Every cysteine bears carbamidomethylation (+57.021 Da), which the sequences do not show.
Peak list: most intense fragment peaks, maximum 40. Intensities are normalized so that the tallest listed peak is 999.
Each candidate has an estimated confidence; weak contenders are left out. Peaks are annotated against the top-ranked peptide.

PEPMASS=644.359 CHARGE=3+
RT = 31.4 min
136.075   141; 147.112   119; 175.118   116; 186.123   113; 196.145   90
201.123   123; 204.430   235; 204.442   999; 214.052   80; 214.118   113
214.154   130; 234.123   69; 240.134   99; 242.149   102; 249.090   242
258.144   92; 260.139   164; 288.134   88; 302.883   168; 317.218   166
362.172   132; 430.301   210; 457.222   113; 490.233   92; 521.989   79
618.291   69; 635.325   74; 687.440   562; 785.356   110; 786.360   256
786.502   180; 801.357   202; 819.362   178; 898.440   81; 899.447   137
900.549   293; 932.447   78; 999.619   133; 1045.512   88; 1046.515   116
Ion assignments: 147.112 = y1 | 317.218 = y3 | 430.301 = y4 | 687.440 = y7 | 786.502 = y8 | 900.549 = y9 | 999.619 = y10 | 249.090 = b2 | 362.172 = b3 | 490.233 = b4 | 618.291 = b5 | 819.362 = b8 | 932.447 = b9 | 801.357 = b8-H2O | 186.123 = int VN-CO | 201.123 = int SI | 214.118 = int VN | 214.154 = int IQ-CO | 240.134 = int GSI-H2O | 242.149 = int IQ | 258.144 = int GSI
Rank 1: TM[+15.9949]IQQGGSIVNVGSIIGLK
Certainty: 99%
Alternative assignments: none found
Mods: oxidation on M2
Molecular formula: C83H147N23O27S
Calculated mass: 1930.0557 Da
Explained intensity: 52%
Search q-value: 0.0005
Protein: 3-oxoacyl-[acyl-carrier-protein] reductase (Cbr4, Q91VT4)
Residues: 121-139
Species: Mus musculus
Measured neutral mass: 1930.055 Da

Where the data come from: Source organism: Mus musculus. The sample: genotype: wild type; treatment: IgG control pull-down. Enzyme: trypsin. The peptide ions were fragmented by HCD; the mass spectrometer was Q Exactive.